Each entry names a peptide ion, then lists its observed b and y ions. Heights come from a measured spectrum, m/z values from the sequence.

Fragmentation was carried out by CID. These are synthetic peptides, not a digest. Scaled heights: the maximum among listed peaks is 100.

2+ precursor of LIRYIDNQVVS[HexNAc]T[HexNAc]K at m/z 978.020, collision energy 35
{774.451, 100} "b6"
{1115.621, 1} "b9"
{1181.590, 6} "y7"
{1214.689, 3} "b10"

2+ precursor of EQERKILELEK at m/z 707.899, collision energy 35
{258.108, 31} "b2"
{387.151, 100} "b3"
{389.239, 16} "y3"
{449.261, 1} "b7(2+)"
{513.783, 2} "b8(2+)"
{514.827, 17} "y8(2+)"
{518.282, 2} "y4"
{543.252, 4} "b4"
{570.325, 7} "b9(2+)"
{579.348, 12} "y9(2+)"
{631.366, 2} "y5"
{634.846, 25} "b10(2+)"
{643.377, 16} "y10(2+)"
{671.347, 8} "b5"
{744.450, 1} "y6"
{784.431, 4} "b6"
{872.545, 2} "y7"
{897.515, 8} "b7"
{1026.558, 13} "b8"
{1028.646, 35} "y8"
{1139.642, 2} "b9"
{1157.689, 12} "y9"
{1268.684, 1} "b10"

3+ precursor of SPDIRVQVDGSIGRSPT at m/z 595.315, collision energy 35
{185.092, 2} "b2"
{217.118, 3} "y2"
{300.119, 4} "b3"
{304.150, 2} "y3"
{315.682, 9} "y6(2+)"
{359.198, 2} "y7(2+)"
{398.719, 10} "b7(2+)"
{413.203, 3} "b4"
{445.222, 1} "y9(2+)"
{448.253, 16} "b8(2+)"
{460.251, 4} "y4"
{494.757, 4} "y10(2+)"
{505.767, 32} "b9(2+)"
{517.273, 100} "y5"
{534.278, 11} "b10(2+)"
{558.786, 4} "y11(2+)"
{569.304, 19} "b5"
{577.794, 27} "b11(2+)"
{608.320, 2} "y12(2+)"
{630.357, 22} "y6"
{634.336, 33} "b12(2+)"
{662.846, 2} "b13(2+)"
{668.373, 5} "b6"
{686.371, 10} "y13(2+)"
{717.389, 11} "y7"
{740.897, 14} "b14(2+)"
{742.913, 7} "y14(2+)"
{774.410, 19} "y8"
{784.413, 16} "b15(2+)"
{796.431, 8} "b7"
{800.426, 30} "y15(2+)"
{832.939, 2} "b16(2+)"
{848.952, 2} "y16(2+)"
{889.437, 17} "y9"
{895.500, 5} "b8"
{988.506, 5} "y10"
{1010.527, 4} "b9"
{1067.548, 3} "b10"
{1154.580, 4} "b11"